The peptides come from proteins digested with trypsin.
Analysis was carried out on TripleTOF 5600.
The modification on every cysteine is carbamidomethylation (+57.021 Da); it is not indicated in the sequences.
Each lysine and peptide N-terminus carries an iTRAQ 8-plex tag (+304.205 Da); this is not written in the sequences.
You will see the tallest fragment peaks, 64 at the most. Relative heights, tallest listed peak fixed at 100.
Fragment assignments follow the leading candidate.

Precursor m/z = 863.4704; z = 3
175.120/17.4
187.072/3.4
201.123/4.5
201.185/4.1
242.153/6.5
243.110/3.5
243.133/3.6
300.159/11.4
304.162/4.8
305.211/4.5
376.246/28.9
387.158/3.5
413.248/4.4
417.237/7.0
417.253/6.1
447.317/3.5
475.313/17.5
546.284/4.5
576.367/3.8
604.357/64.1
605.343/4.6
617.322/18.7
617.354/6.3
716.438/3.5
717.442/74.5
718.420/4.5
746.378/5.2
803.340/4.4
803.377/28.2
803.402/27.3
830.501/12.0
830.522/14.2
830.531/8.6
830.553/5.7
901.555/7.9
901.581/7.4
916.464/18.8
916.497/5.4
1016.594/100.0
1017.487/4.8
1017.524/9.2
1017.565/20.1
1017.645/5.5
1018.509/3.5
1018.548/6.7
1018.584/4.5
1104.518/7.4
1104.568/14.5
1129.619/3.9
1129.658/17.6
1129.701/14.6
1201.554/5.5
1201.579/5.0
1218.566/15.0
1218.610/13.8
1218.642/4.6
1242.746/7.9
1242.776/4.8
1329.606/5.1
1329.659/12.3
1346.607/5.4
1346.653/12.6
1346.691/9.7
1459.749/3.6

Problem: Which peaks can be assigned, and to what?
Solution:
  175.12 y1
  304.16 y2
  417.25 y3
  546.28 y4
  617.32 y5
  746.38 y6
  803.40 y7
  916.46 y8
  1017.52 y9
  1104.57 y10
  1218.61 y11
  1346.65 y12
  1459.75 y13
  376.25 b1
  475.31 b2
  604.36 b3
  717.44 b4
  830.53 b5
  901.56 b6
  1016.59 b7
  1129.66 b8
  1242.78 b9
  300.16 y5-18^2
  1201.58 y11-17
  1329.61 y12-17
  447.32 a2
  576.37 a3
  187.07 int. AD
  243.11 int. QN
  243.13 int. EI
  305.21 cleaved tag

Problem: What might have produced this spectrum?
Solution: AVEILADIIQNSTLGEAEIER
Probability correct: 0.99
Close rivals: none in contention

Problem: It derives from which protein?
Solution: Mitochondrial-processing peptidase subunit beta (PMPCB, A0ABI7XW26), residues 153 to 173.

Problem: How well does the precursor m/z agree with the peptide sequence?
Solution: Theoretical m/z = 863.4743, thus error = -4.6 ppm.

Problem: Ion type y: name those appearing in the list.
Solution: y1, y2, y3, y4, y5, y6, y7, y8, y9, y10, y11, y12 and y13.